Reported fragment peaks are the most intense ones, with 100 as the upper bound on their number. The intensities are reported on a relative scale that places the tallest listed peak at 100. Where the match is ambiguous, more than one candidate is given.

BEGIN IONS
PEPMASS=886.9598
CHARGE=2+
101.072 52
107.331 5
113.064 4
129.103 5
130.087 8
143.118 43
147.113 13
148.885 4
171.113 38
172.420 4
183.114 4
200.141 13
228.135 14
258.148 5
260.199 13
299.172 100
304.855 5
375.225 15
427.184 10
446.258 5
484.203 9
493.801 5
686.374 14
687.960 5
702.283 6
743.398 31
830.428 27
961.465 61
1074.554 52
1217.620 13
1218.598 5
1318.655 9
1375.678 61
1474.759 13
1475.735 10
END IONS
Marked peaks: immonium Q at 101.072; y1-H2O+ at 129.103; y1-NH3+ at 130.087; a2+ at 143.118; y1+ at 147.113; b2+ at 171.113; internal QV-CO at 200.141; internal QV at 228.135; internal VGT at 258.148; y2+ at 260.199; b3+ at 299.172; y3+ at 375.225; internal PE[Methyl]AD at 427.184; y4+ at 446.258; y6+ at 686.374; y7+ at 743.398; y8+ at 830.428; y9+ at 961.465; y10+ at 1074.554; y11+ at 1217.620; y12+ at 1318.655; y13+ at 1375.678; y14+ at 1474.759
Sequences that fit:
1) GIQVGTE[Methyl]IMSGPE[Methyl]ADIK, fairly confident, 90%
Elemental formula: C76H129N19O27S
Theoretical neutral mass: 1771.9026 Da
Intensity explained: 90%
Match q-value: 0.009
Protein's organism: Bacillus subtilis
Residues the ladder does not order: G1-I2, P12-E13

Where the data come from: Derived from Bacillus subtilis subsp. subtilis str. 168. Experimental condition: strain: 168. Digestion: trypsin. Instrument used: Q Exactive.